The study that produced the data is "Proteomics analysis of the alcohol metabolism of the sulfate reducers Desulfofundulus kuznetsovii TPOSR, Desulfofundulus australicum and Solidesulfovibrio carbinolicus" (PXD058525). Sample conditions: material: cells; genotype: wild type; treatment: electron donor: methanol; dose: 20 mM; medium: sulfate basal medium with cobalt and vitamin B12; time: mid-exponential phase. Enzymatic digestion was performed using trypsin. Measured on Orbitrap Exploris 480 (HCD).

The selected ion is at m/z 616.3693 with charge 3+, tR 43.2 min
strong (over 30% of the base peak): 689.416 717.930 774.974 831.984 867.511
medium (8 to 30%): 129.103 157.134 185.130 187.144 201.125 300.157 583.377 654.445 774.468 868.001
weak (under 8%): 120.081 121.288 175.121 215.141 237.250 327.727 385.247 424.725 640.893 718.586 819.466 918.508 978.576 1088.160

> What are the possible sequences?
IADIGPDAVLLDLRLPR (prob. 0.99)

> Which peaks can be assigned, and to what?
y1 = 175.121, y5 = 654.445, y5(2+) = 327.727, y10(2+) = 583.377, y11(2+) = 640.893, y12(2+) = 689.416, y13(2+) = 717.930, y14(2+) = 774.468, y15(2+) = 831.984, y16(2+) = 867.511, b2 = 185.130, b3 = 300.157, a2 = 157.134, y14(2+) isotope = 774.974

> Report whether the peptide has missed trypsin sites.
1; cleavage was missed after R14.

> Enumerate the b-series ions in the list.
b2 and b3.

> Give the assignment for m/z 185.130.
The annotation at m/z 185.130 is b2, which stands for the first 2 residues (IA), charge 1+.